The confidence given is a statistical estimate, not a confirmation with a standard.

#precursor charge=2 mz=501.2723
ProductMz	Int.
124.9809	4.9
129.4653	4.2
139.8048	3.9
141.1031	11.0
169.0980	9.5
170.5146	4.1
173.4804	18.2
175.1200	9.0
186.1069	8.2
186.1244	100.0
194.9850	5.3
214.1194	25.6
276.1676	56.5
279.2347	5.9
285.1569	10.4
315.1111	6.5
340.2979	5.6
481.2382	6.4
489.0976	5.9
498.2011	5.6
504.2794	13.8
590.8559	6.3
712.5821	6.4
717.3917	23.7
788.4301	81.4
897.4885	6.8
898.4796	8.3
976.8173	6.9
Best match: NVANVLDTR - 99%
Modified residues: none
Molecular formula: C41H72N14O15
Calculated monoisotopic mass: 1000.5302 Da
Matched intensity: 71%
Backbone bonds with an ion: 5 of 8
Protein: Uncharacterized protein (MEDL_49925, A0A8S3TVE5)
Position in protein: 70-78
Measured neutral mass: 1000.530 Da
Order not fixed by the main ion series: N1-V2, N4-V5, L6-D7
Annotated peaks:
175.1200,y1
276.1676,y2
504.2794,y4
717.3917,y6
788.4301,y7
214.1194,b2
285.1569,b3
481.2382,b5-NH3
186.1244,a2

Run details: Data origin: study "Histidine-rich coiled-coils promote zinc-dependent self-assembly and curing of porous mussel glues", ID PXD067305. The sample under study is from Mytilus edulis. Proteins were proteolysed with trypsin. Which instrument? Orbitrap Fusion.